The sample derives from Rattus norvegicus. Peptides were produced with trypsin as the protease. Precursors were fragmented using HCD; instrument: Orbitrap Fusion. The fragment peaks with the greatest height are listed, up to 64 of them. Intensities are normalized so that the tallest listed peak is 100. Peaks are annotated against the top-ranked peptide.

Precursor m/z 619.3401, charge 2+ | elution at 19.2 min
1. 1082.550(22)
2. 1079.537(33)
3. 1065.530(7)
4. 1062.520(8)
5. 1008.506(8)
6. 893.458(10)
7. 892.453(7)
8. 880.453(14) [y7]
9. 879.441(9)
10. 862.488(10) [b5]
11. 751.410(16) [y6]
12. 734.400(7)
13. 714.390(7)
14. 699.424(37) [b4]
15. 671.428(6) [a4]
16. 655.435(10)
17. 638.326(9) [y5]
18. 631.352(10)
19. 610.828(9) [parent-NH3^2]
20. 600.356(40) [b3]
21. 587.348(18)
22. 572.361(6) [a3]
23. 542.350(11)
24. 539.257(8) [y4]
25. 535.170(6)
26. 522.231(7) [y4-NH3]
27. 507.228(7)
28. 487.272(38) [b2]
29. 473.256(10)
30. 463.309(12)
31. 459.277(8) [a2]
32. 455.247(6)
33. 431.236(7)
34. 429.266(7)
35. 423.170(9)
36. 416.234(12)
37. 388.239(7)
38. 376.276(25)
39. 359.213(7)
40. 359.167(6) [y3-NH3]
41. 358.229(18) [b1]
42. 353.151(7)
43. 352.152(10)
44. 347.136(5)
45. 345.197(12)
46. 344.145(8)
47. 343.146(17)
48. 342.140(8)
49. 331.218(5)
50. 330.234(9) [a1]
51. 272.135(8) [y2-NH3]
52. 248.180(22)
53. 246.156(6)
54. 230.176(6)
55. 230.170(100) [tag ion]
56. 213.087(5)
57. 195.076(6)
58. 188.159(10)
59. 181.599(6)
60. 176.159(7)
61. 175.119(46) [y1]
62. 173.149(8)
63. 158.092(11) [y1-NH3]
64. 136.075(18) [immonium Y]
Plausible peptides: {"[TMT6plex]-QELVYSNR": "almost certain"}
Mods: a TMT 6/10/11-plex tag on the N-terminus
Formula: C51[13C]4H89N14[15N]O17
Calculated mass: 1236.6665 Da
Cleavages seen: 6 of 7
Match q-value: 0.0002
Observed mass: 1236.666 Da